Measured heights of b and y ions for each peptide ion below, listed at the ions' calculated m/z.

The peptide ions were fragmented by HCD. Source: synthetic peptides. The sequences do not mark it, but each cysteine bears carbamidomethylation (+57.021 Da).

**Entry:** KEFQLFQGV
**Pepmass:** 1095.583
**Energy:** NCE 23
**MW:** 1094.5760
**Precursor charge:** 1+
533.272 = 10.0 b4
563.319 = 4.0 y5
646.356 = 54.0 b5
691.377 = 8.0 y6
793.424 = 73.0 b6
838.446 = 12.0 y7
921.483 = 100.0 b7
967.488 = 6.0 y8
978.504 = 30.0 b8

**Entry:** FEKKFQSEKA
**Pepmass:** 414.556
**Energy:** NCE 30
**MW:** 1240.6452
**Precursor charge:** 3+
218.150 = 45.0 y2
277.118 = 41.0 b2
347.193 = 7.0 y3
405.213 = 7.0 b3
419.227 = 18.0 y7++
434.225 = 44.0 y4
483.274 = 100.0 y8++
512.759 = 15.0 b8++
533.308 = 15.0 b4
547.796 = 52.0 y9++
562.283 = 14.0 y5
576.806 = 14.0 b9++
680.377 = 6.0 b5
709.352 = 39.0 y6
837.446 = 36.0 y7

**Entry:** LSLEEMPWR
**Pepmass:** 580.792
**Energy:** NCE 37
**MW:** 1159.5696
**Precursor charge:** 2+
175.119 = 64.3 y1
201.123 = 44.9 b2
458.251 = 50.0 y3
589.292 = 62.3 y4
718.334 = 80.6 y5
847.377 = 100.0 y6
960.461 = 46.9 y7
1047.493 = 57.1 y8

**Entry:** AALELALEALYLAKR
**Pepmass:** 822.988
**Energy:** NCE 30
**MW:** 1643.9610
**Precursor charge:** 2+
143.081 = 5.0 b2
175.119 = 23.0 y1
256.166 = 29.0 b3
303.214 = 10.0 y2
374.251 = 16.0 y3
385.208 = 56.0 b4
487.335 = 16.0 y4
498.292 = 34.0 b5
538.827 = 4.0 y9++
569.329 = 48.0 b6
574.345 = 9.0 y10++
630.887 = 20.0 y11++
650.398 = 36.0 y5
682.413 = 14.0 b7
695.409 = 22.0 y12++
751.951 = 33.0 y13++
763.482 = 31.0 y6
787.469 = 5.0 y14++
811.456 = 14.0 b8
834.520 = 63.0 y7
882.493 = 16.0 b9
963.562 = 85.0 y8
995.577 = 7.0 b10
1076.646 = 84.0 y9
1147.683 = 100.0 y10
1158.641 = 5.0 b11
1260.767 = 37.0 y11
1389.810 = 14.0 y12
1502.894 = 2.0 y13

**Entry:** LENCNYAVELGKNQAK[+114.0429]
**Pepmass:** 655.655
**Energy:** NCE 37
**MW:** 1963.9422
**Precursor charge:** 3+
243.134 = 80.0 b2
261.156 = 100.0 y1
332.193 = 48.0 y2
357.177 = 22.0 b3
460.251 = 11.0 y3
517.208 = 18.0 b4
574.294 = 36.0 y4
631.250 = 38.0 b5
702.389 = 50.0 y5
759.411 = 92.0 y6
794.314 = 28.0 b6
872.495 = 62.0 y7
1001.537 = 48.0 y8
1100.606 = 23.0 y9

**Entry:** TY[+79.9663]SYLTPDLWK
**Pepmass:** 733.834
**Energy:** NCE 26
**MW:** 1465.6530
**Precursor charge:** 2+
147.113 = 11.0 y1
333.192 = 17.0 y2
345.085 = 89.0 b2
432.117 = 36.0 b3
446.276 = 11.0 y3
561.303 = 2.0 y4
595.180 = 32.0 b4
658.356 = 97.0 y5
708.264 = 21.0 b5
759.404 = 100.0 y6
809.312 = 13.0 b6
872.488 = 55.0 y7
1021.391 = 1.0 b8
1035.551 = 29.0 y8
1122.583 = 90.0 y9
1134.475 = 1.0 b9
1365.613 = 5.0 y10

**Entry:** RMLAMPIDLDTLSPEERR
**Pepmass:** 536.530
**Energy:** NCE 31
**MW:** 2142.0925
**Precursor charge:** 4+
175.119 = 6.0 y1
201.120 = 7.0 b3++
230.635 = 2.0 y3++
302.159 = 1.0 b5++
331.220 = 6.0 y2
343.683 = 3.0 y5++
350.685 = 3.0 b6++
387.199 = 6.0 y6++
401.233 = 4.0 b3
443.741 = 4.0 y7++
460.263 = 3.0 y3
472.270 = 58.0 b4
494.265 = 39.0 y8++
514.270 = 19.0 y13+++
551.778 = 35.0 y9++
603.311 = 97.0 b5
608.320 = 35.0 y10++
665.833 = 100.0 y11++
686.358 = 3.0 y5
722.376 = 27.0 y12++
770.902 = 47.0 y13++
773.390 = 3.0 y6
813.447 = 3.0 b7
886.474 = 1.0 y7
928.474 = 10.0 b8
987.522 = 1.0 y8

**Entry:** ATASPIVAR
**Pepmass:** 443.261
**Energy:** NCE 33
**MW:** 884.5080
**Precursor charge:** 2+
173.092 = 29.0 b2
175.119 = 14.0 y1
244.129 = 1.0 b3
246.156 = 6.0 y2
278.184 = 28.0 y5++
321.700 = 4.0 y6++
331.161 = 4.0 b4
345.224 = 18.0 y3
458.309 = 16.0 y4
555.361 = 100.0 y5
642.393 = 51.0 y6
713.430 = 75.0 y7
814.478 = 3.0 y8

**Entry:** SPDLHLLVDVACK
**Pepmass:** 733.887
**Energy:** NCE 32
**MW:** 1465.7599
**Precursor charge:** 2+
147.113 = 55.0 y1
185.092 = 16.0 b2
300.119 = 90.0 b3
307.143 = 100.0 y2
378.181 = 54.0 y3
413.203 = 18.0 b4
477.249 = 49.0 y4
495.766 = 17.0 b9++
527.789 = 47.0 y9++
550.262 = 42.0 b5
584.331 = 25.0 y10++
592.276 = 33.0 y5
641.845 = 20.0 y11++
663.346 = 53.0 b6
690.371 = 20.0 y12++
691.344 = 39.0 y6
776.430 = 33.0 b7
804.428 = 79.0 y7
875.499 = 28.0 b8
917.512 = 88.0 y8
990.525 = 50.0 b9
1054.571 = 77.0 y9
1089.594 = 28.0 b10
1160.631 = 31.0 b11
1167.655 = 10.0 y10
1282.682 = 14.0 y11

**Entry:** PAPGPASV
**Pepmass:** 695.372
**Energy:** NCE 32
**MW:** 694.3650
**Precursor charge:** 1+
169.097 = 9.0 b2
205.118 = 1.0 y2
323.171 = 24.0 b4
373.208 = 20.0 y4
430.230 = 8.0 y5
491.261 = 3.0 b6
527.282 = 100.0 y6
578.293 = 2.0 b7
598.320 = 7.0 y7

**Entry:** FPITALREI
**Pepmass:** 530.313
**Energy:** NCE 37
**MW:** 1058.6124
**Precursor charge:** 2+
245.128 = 13.0 b2
417.246 = 4.0 y3
456.779 = 3.0 y8++
530.330 = 8.0 y4
601.367 = 18.0 y5
702.414 = 100.0 y6
799.482 = 2.0 b7
815.499 = 47.0 y7
912.551 = 13.0 y8

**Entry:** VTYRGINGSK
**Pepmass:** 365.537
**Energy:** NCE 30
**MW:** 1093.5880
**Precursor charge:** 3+
147.113 = 29.0 y1
201.123 = 6.0 b2
234.145 = 11.0 y2
291.166 = 12.0 y3
366.212 = 1.0 y7++
405.209 = 8.0 y4
447.743 = 41.0 y8++
498.267 = 100.0 y9++
575.315 = 9.0 y6